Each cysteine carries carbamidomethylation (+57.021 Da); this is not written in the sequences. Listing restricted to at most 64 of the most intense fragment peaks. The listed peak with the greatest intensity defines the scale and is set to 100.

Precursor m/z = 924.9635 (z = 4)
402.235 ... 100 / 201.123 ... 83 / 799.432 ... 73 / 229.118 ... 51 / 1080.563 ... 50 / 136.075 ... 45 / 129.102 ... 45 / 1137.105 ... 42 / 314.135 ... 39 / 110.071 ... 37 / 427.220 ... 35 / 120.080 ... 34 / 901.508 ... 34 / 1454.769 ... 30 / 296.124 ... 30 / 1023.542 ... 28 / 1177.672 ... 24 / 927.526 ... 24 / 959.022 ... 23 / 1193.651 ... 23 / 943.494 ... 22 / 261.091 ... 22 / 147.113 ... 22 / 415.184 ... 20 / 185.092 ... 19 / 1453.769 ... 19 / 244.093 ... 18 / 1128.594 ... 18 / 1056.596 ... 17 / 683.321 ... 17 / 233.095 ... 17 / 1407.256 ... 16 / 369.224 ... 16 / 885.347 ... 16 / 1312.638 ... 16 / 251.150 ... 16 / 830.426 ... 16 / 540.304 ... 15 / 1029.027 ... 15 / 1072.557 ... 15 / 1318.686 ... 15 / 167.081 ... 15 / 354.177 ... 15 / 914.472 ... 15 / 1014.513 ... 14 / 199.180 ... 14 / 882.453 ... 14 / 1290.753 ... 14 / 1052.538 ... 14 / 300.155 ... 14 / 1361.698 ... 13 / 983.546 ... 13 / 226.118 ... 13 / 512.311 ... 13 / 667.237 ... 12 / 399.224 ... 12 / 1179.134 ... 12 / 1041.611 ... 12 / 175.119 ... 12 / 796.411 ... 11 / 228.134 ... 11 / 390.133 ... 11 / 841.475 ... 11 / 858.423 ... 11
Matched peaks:
- y1 +K, 147.113
- y7, 799.432
- y8 +K, 927.526
- y10 +HL, 1177.672
- y11 +L, 1290.753
- y16^2, 901.508
- y17^2 +D, 959.022
- y18^2 +E, 1023.542
- y19^2 +N, 1080.563
- y20^2 +I, 1137.105
- y21^2 +I, 1193.651
- b2 +ME, 261.091
- b3 +E, 390.133
- b5 +NY, 667.237
- b7 +FA, 885.347
- y1-18, 129.102
- y20-17^2, 1128.594
- a2, 233.095
- int GGI, 228.134
- int PSE-18, 296.124
- int LAD, 300.155
- int PSE, 314.135
- int PQQ, 354.177
- int PSEL, 427.220
- int PSELI, 540.304
- immonium H, 110.071
- immonium F, 120.080
- immonium Y, 136.075
Ranking:
#1 MEENYFAPSELIINEDGGIFHLHLKPQQLADK, probable, 90%
Mods: none
Precursor error: -1.2 ppm
Matched intensity: 51%

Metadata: This one is from Prevotella intermedia ATCC 25611 = DSM 20706. Sample conditions: strain: ATCC 25611; medium: brain-heart infusion and tryptic soy broth with hemin, vitamin K and cysteine; time: 24 h growth. Digestion of the proteins employed trypsin. MS instrument: Orbitrap Fusion Lumos.